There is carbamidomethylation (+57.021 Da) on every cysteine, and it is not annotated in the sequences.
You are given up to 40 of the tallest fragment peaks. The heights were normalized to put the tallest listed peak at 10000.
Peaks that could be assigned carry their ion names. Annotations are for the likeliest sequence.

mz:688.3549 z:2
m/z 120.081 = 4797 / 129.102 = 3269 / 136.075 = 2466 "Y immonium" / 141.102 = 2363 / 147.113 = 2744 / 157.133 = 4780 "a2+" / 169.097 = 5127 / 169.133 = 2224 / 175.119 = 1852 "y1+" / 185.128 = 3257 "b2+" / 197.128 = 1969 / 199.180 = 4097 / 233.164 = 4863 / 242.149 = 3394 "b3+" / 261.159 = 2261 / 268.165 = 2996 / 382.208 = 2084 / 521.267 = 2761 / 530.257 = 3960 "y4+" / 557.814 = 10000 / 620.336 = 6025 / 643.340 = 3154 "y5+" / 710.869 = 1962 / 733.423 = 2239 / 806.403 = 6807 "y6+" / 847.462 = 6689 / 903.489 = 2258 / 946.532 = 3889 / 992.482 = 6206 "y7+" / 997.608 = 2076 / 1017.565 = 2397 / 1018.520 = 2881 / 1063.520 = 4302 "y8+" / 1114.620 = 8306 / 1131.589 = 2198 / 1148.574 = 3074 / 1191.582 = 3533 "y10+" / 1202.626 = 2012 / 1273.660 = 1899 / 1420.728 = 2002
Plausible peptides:
- ALGAAWYLPEER | very strong
Error: +1.5 ppm; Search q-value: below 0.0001; Neutral mass: 1374.695 Da
Likely co-fragmented peptide: VCTDAVFAAIDLEKEEGAK, 3+, precursor 689.34. Ions: 147.11 y1+, 1131.59 y10+, 1202.63 y11+, 1273.66 y12+, 1420.73 y13+

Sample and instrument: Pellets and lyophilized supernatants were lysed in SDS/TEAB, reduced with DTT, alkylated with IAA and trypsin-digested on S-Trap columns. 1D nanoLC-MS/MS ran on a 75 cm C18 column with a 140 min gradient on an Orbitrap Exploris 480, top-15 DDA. Protease used: trypsin. MS/MS on Orbitrap Exploris 480, fragmentation by HCD.